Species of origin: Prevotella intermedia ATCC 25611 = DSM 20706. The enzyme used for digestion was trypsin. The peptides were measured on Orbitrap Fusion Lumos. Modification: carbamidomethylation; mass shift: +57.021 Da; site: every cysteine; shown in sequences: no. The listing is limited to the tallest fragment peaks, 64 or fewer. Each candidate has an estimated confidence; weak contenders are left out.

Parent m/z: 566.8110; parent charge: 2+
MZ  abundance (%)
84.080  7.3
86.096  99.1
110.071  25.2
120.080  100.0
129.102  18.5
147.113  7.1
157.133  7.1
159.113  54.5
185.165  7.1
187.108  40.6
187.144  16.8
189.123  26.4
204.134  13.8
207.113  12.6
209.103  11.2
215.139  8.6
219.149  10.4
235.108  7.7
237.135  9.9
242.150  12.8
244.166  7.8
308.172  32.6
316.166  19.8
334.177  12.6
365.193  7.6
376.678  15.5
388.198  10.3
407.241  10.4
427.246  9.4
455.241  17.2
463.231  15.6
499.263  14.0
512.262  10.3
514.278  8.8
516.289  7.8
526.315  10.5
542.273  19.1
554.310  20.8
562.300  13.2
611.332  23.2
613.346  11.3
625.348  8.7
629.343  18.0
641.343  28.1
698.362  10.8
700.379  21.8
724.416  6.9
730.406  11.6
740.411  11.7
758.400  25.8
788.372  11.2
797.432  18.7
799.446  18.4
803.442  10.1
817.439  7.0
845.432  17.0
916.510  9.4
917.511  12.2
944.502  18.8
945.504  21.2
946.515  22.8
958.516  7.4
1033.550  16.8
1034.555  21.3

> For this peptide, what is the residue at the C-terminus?
Glycine, written G.

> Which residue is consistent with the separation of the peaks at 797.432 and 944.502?
Peak-to-peak difference 147.070; matches phenylalanine (F), residue mass 147.068.

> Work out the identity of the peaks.
189.123 is y2, 629.343 is y6, 700.379 is y7, 799.446 is y8, 946.515 is y9, 1033.550 is y10, 187.108 is b2, 334.177 is b3, 641.343 is b6, 740.411 is b7, 797.432 is b8, 944.502 is b9, 316.166 is b3-H2O, 159.113 is a2, 613.346 is a6, 916.510 is a9, 207.113 is int(SF-CO), 209.103 is int(AH), 235.108 is int(SF), 237.135 is int(HV), 308.172 is int(VAH), 365.193 is int(AHVG), 407.241 is int(VAHV), 455.241 is int(FVAH), 86.096 is L/I immonium, 110.071 is H immonium, 120.080 is F immonium, 945.504 is b9 M+1, 1034.555 is y10 M+1

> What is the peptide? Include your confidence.
VSFVAHVGFLG, probability 0.99